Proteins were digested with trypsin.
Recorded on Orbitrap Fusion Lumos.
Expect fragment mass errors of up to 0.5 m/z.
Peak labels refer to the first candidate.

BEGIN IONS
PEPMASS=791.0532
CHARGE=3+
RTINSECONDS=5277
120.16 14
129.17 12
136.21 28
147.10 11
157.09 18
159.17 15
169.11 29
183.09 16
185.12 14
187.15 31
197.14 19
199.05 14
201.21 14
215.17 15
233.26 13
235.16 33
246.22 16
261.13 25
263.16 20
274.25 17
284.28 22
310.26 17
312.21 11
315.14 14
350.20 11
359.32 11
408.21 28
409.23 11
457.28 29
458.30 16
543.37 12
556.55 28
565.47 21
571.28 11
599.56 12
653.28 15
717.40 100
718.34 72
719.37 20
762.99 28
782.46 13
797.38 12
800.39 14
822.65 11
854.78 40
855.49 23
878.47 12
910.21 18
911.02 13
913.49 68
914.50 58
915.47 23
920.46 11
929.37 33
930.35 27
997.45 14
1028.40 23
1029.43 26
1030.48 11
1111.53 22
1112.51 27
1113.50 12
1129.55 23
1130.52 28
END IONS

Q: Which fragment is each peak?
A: 147.10 [y1], 310.26 [y2], 457.28 [y3], 717.40 [y5], 359.32 [y5^2+], 913.49 [y7], 185.12 [b2], 653.28 [b6], 800.39 [b7], 929.37 [b8], 1028.40 [b9], 1112.51 [y9-NH3], 157.09 [a2], 565.47 [b10^2+ or y9^2+], 1111.53 [y9-H2O or b10-H2O], 1129.55 [y9 or b10], 120.16 [immonium F], 136.21 [immonium Y], 1113.50 [y9-NH3 isotope]

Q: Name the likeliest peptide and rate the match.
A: ALDDHTFEVTLSEPVPYFYK
Confidence in the match: very strong

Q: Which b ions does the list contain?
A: b2, b6, b7, b8 and b9.

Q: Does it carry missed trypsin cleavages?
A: Missed cleavages: none.

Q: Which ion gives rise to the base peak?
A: m/z 717.40 represents y5, namely the last 5 residues (PYFYK), charge 1+.